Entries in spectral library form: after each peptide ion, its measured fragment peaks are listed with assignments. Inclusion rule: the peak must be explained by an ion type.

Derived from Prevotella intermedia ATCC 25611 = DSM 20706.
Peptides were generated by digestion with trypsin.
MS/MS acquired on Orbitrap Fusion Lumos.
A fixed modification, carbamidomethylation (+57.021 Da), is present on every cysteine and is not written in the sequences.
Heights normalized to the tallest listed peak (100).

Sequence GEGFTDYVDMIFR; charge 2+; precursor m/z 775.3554
102.055 / 8 [immonium E]
120.080 / 59 [immonium F]
136.076 / 24 [immonium Y]
159.077 / 16 [a2]
175.119 / 16 [y1]
177.102 / 27 [internal GF-CO]
187.071 / 38 [b2]
205.097 / 20 [internal GF]
244.093 / 45 [b3]
305.162 / 8 [y2-NH3]
306.145 / 6 [internal GFT]
322.187 / 24 [y2]
435.272 / 8 [y3]
566.313 / 45 [y4]
681.340 / 49 [y5]
780.407 / 58 [y6]
943.472 / 71 [y7]
1058.498 / 69 [y8]
1159.547 / 100 [y9]
1306.616 / 9 [y10]
1363.636 / 20 [y11]
Chance of being right: 0.99